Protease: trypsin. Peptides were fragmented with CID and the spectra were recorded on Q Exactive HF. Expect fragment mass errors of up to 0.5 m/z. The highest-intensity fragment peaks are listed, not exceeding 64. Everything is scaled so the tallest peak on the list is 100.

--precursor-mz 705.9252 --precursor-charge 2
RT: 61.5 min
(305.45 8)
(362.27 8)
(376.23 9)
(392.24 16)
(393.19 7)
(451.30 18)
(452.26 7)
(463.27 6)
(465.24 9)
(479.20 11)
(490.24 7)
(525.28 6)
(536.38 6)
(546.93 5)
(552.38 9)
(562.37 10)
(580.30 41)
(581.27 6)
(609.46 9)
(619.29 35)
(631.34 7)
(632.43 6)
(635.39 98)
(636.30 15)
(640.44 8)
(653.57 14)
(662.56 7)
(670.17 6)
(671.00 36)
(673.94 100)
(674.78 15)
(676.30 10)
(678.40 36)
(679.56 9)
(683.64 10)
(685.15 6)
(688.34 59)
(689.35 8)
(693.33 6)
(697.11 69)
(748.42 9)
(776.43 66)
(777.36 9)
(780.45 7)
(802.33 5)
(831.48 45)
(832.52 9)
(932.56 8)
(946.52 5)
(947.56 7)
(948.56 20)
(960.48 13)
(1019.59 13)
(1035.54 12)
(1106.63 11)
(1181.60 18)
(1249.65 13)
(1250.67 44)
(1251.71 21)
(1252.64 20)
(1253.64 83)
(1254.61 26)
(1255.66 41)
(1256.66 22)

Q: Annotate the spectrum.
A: 392.24 [b1+], 451.30 [y1+ or a2+], 479.20 [b2+], 552.38 [a3+], 562.37 [b3-H2O+], 580.30 [b3+], 581.27 [b3+ isotope], 635.39 [y3+], 636.30 [y3+ isotope], 697.11 [prec-H2O++], 748.42 [a5+], 776.43 [b5+], 777.36 [b5+ isotope], 831.48 [y5+], 832.52 [y5+ isotope], 932.56 [y6+], 960.48 [b7+], 1019.59 [y7+]

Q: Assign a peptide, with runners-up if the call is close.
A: [TMTpro]-SSTPVPSK[TMTpro] 0.95

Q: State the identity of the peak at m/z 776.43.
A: m/z 776.43 = b5+; the first 5 residues (SSTPV), charge 1+.

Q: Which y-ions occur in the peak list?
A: y3, y5, y6 and y7.

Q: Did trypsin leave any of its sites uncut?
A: There are none.

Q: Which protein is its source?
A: Protein ECT2 (ECT2, Q9H8V3), residues 442 to 449.